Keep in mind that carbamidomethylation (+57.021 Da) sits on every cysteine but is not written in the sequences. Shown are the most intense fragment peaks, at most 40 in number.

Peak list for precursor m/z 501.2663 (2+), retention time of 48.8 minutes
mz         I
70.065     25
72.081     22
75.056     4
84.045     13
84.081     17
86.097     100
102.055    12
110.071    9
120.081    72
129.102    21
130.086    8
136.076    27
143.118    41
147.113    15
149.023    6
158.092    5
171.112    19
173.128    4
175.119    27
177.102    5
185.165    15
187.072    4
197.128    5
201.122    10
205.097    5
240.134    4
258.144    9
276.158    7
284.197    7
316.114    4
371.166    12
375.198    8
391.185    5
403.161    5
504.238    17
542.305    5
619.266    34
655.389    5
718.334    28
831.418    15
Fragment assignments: y_1 +R 175.119; y_3 +AE 375.198; y_4 +E 504.238; y_5 +D 619.266; y_6 +V 718.334; y_7 +L 831.418; b_2 +GI 171.112; b_3 +L 284.197; y_1-NH3 158.092; a_2 143.118; int DEA 316.114; imm(V) 72.081; imm(E-H2O) 84.045; imm(L/I) 86.097; imm(E) 102.055
Hits:
  GILVDEAER, very high
Modified residues: none | Bonds covered: 6 of 8 | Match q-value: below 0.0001 | Precursor neutral mass: 1000.518 Da | Order not fixed by the main ion series: G1-I2, A7-E8

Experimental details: The sample analysed here came from Schistosoma mansoni. Conditions of this sample: material: male posterior third (back end); time: adult, 45 days after mouse infection; sex: male. Proteins were digested with trypsin.